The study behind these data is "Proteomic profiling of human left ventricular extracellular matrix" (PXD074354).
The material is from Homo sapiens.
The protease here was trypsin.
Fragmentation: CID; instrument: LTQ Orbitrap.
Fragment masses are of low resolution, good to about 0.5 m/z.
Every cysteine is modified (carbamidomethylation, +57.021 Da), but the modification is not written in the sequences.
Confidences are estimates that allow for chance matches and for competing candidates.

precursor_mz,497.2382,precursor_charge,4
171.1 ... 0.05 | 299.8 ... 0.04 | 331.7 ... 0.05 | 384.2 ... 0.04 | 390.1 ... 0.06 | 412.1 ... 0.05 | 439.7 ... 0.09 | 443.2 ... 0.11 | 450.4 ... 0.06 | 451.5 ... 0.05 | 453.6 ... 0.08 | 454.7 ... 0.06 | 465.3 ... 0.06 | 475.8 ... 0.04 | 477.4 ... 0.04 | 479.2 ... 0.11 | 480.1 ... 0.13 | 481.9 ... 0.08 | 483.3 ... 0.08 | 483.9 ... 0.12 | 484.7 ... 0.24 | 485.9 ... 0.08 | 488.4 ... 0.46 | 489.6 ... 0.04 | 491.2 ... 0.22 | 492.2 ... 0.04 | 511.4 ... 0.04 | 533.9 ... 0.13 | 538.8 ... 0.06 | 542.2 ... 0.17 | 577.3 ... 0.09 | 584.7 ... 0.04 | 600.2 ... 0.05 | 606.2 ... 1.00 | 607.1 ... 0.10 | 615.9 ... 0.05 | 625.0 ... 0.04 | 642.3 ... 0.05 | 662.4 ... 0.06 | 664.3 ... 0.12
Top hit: GLSDIAM(ox)DTTVTHATSHGR
Chance of being right: 99%
Mass error: -1.8 ppm
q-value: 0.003
Protein match: Basement membrane-specific heparan sulfate proteoglycan core protein (HSPG2, P98160)
Protein's organism: Homo sapiens
Specificity: one end was not made by the enzyme
Peak assignments:
- 483.3: y9++
- 533.9: y10++
- 577.3: y16+++
- 606.2: y17+++
- 171.1: b2
- 511.4: b10++